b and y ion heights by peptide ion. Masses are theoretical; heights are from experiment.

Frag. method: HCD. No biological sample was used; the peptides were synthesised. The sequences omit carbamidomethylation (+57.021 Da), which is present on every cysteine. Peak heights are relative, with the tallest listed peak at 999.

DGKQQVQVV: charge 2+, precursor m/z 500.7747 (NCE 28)
118.086 340 y1
173.056 39 b2
217.155 735 y2
279.138 72 b5++
301.151 63 b3
328.672 304 b6++
345.213 113 y3
392.701 761 b7++
429.209 101 b4
442.235 204 b8++
557.268 425 b5
656.336 760 b6
784.395 999 b7
883.463 254 b8

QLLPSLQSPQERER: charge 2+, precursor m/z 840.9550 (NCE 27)
175.119 423 y1
242.150 499 b2
304.162 46 y2
355.234 419 b3
460.263 147 y3
571.799 66 y9++
663.842 999 y11++
720.384 330 y12++
776.926 56 y13++
814.417 77 y6
901.449 46 y7
1326.676 453 y11
1506.791 240 b13

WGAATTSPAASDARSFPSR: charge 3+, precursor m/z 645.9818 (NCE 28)
175.119 28 y1
244.108 270 b2
315.145 341 b3
359.204 9 y3
386.182 91 b4
410.725 229 y7++
487.230 13 b5
511.754 12 y9++
547.273 21 y10++
582.791 12 y11++
593.304 8 y5
631.318 753 y12++
674.834 619 y13++
725.358 874 y14++
775.882 999 y15++
789.371 27 b16++
811.400 829 y16++
820.442 43 y7
837.897 33 b17++
846.919 526 y17++
875.429 771 y18++

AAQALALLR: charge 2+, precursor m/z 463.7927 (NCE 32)
143.081 287 b2
175.119 184 y1
236.666 6 y4++
271.140 347 b3
288.203 152 y2
293.208 29 y5++
342.177 142 b4
392.756 8 y7++
401.287 281 y3
428.274 6 y8++
455.261 12 b5
472.324 691 y4
526.298 11 b6
585.408 693 y5
656.445 999 y6
784.504 291 y7
855.541 20 y8

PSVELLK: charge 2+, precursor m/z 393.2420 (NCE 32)
147.113 424 y1
185.092 221 b2
260.197 246 y2
284.160 79 b3
344.716 4 y6++
373.281 183 y3
413.203 347 b4
502.324 161 y4
526.287 215 b5
601.392 294 y5
639.371 18 b6
688.424 999 y6

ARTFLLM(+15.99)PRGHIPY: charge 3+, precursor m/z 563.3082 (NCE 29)
182.081 13 y1
228.146 7 b2
279.134 999 y2
329.193 2 b3
392.218 20 y3
425.236 2 b7++
476.262 2 b4
551.813 9 b9++
580.324 9 b10++
589.346 17 b5
648.853 366 b11++
702.430 11 b6
705.395 952 b12++
839.452 6 y7
849.465 3 b7
986.488 2 y8

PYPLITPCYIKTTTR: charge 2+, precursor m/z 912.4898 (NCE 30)
175.119 22 y1
261.123 156 b2
358.176 67 b3
471.260 166 b4
570.298 114 y9++
584.344 61 b5
606.357 20 y5
620.821 106 y10++
677.363 77 y11++
685.392 62 b6
782.432 999 y13++
782.445 999 b7
863.963 133 y14++
1042.535 17 y8
1139.588 672 y9
1240.635 445 y10
1353.719 164 y11
1466.804 51 y12
1563.856 129 y13

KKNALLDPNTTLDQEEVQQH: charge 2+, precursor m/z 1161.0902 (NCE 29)
156.077 135 y1
257.197 49 b2
284.135 71 y2
371.240 29 b3
412.194 99 y3
442.277 57 b4
511.262 81 y4
555.361 156 b5
640.305 54 y5
655.377 40 b12++
668.445 246 b6
712.891 5 b13++
769.348 42 y6
769.858 16 y13++
776.920 6 b14++
783.472 999 b7
841.441 20 b15++
897.406 104 y7
905.963 43 b16++
955.497 44 b17++
994.568 22 b9
1012.433 66 y8
1019.526 69 b18++
1032.995 11 y18++
1083.556 158 b19++
1095.616 28 b10
1097.043 54 y19++
1125.517 28 y9
1196.663 22 b11
1226.565 30 y10
1309.747 25 b12
1327.612 9 y11
1424.774 28 b13
1538.708 60 y13

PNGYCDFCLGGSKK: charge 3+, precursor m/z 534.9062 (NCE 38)
147.113 551 y1
212.103 202 b2
269.124 233 b3
275.208 290 y2
362.240 71 y3
375.202 49 y7++
419.261 175 y4
432.188 264 b4
476.283 999 y5
586.265 65 y10++
589.367 593 y6
592.218 119 b5
707.245 637 b6
749.397 373 y7
896.466 110 y8
1011.493 77 y9
1171.523 70 y10

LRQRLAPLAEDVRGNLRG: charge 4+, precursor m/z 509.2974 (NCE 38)
232.140 7 y2
270.192 14 b2
277.680 39 b4++
334.222 5 b5++
336.699 14 y6++
345.224 6 y3
369.740 22 b6++
386.233 999 y7++
398.251 5 b3
418.267 9 b7++
432.905 9 y12+++
443.746 21 y8++
459.267 10 y4
474.809 33 b8++
508.268 8 y9++
510.327 42 b9++
516.289 102 y5
543.786 46 y10++
546.313 3 y15+++
554.352 4 b4
563.988 21 b15+++
574.849 66 b10++
588.999 15 y16+++
600.328 40 y11++
601.683 6 b16+++
632.362 442 b11++
648.855 92 y12++
681.896 5 b12++
684.373 15 y13++
740.915 12 y14++

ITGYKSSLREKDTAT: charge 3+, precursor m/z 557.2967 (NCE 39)
120.066 999 y1
191.103 248 y2
215.139 435 b2
272.160 47 b3
407.177 10 y4
435.224 34 b4
467.254 15 y8++
510.770 17 y9++
535.272 36 y5
554.286 127 y10++
563.319 14 b5
568.309 28 b10++
618.333 289 y11++
664.315 17 y6
689.870 58 b12++
699.865 61 y12++
728.376 226 y13++
737.383 22 b7
740.394 28 b13++
778.899 209 y14++
820.416 51 y7
933.500 48 y8
1020.532 180 y9
1107.564 574 y10
1235.659 128 y11
1398.722 13 y12

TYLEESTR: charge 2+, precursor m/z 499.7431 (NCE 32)
175.119 151 y1
265.118 320 b2
276.167 20 y2
363.199 93 y3
367.688 27 y6++
378.202 44 b3
449.219 33 y7++
492.241 266 y4
621.284 525 y5
734.368 999 y6
897.431 41 y7

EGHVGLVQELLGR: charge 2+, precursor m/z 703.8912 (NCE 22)
175.119 94 y1
232.140 249 y2
324.130 587 b3
345.224 119 y3
423.199 750 b4
458.309 112 y4
480.220 110 b5
542.330 200 y10++
587.351 80 y5
593.304 260 b6
610.859 922 y11++
616.835 179 b12++
639.370 224 y12++
692.373 211 b7
715.410 297 y6
814.478 310 y7
820.431 122 b8
927.562 115 y8
949.474 94 b9
984.584 999 y9
1062.558 80 b10
1083.652 343 y10
1175.642 137 b11
1232.663 54 b12